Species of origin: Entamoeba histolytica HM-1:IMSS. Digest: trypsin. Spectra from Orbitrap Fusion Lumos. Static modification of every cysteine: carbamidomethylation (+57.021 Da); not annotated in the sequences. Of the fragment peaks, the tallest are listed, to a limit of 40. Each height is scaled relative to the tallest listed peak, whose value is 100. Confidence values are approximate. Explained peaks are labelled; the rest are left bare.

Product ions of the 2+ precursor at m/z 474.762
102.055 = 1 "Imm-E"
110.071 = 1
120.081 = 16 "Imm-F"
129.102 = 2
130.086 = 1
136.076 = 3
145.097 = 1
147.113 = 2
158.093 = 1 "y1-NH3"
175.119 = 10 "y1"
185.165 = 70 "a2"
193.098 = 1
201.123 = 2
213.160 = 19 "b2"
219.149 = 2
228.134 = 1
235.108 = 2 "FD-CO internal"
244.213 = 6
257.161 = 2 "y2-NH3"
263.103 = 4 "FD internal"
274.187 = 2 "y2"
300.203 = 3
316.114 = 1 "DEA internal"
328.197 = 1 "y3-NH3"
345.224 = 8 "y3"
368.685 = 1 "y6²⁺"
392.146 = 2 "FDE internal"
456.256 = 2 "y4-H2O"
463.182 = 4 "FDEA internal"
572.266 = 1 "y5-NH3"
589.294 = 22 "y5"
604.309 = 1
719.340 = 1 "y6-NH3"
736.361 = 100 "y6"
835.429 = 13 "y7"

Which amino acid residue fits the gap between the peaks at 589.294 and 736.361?
The peaks are 147.067 apart, matching phenylalanine (F) with residue mass 147.068.

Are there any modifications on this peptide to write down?
Negative.

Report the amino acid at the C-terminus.
Arginine, written R.

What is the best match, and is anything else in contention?
LVFDEAVR
Probability correct: 0.99

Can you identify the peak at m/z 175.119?
m/z 175.119 is y1: the last residue (R), charge 1+.